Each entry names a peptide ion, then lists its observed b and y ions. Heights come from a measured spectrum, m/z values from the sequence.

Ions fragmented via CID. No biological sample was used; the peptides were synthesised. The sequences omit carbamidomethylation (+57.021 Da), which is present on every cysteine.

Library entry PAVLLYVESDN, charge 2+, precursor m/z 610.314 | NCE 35
268.166 <3> (b3),
335.120 <6> (y3),
381.250 <4> (b4),
464.162 <46> (y4),
494.334 <26> (b5),
563.231 <89> (y5),
657.397 <100> (b6),
726.294 <23> (y6),
756.465 <53> (b7),
839.378 <6> (y7),
885.508 <12> (b8),
952.462 <3> (y8),
972.540 <2> (b9),
1087.567 <7> (b10)

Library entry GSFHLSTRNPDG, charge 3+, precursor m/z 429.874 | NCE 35
145.061 <12> (b2),
271.640 <2> (b5++),
288.119 <10> (y3),
315.156 <10> (b6++),
330.159 <5> (y6++),
365.680 <5> (b7++),
373.675 <32> (y7++),
402.162 <20> (y4),
443.730 <7> (b8++),
498.746 <5> (y9++),
500.752 <73> (b9++),
542.272 <2> (b5),
549.278 <10> (b10++),
558.263 <5> (y5),
572.281 <51> (y10++),
606.791 <100> (b11++),
629.304 <2> (b6),
659.311 <10> (y6),
746.343 <10> (y7)

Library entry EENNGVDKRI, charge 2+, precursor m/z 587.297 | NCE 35
259.092 <1> (b2),
288.203 <9> (y2),
373.135 <2> (b3),
401.233 <2> (y7++),
416.298 <100> (y3),
458.254 <41> (y8++),
487.178 <2> (b4),
521.749 <47> (b9++),
522.775 <20> (y9++),
531.325 <69> (y4),
544.200 <1> (b5),
630.393 <2> (y5),
687.415 <13> (y6),
758.295 <23> (b7),
801.458 <6> (y7),
915.501 <4> (y8)

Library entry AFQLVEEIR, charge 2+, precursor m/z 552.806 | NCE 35
175.119 <10> (y1),
219.113 <14> (b2),
288.203 <23> (y2),
323.182 <3> (y5++),
347.171 <47> (b3),
417.246 <35> (y3),
443.753 <80> (y7++),
460.255 <58> (b4),
517.287 <7> (y8++),
546.288 <100> (y4),
559.324 <36> (b5),
645.357 <91> (y5),
688.366 <21> (b6),
758.441 <82> (y6),
817.409 <14> (b7),
886.499 <31> (y7),
930.493 <24> (b8)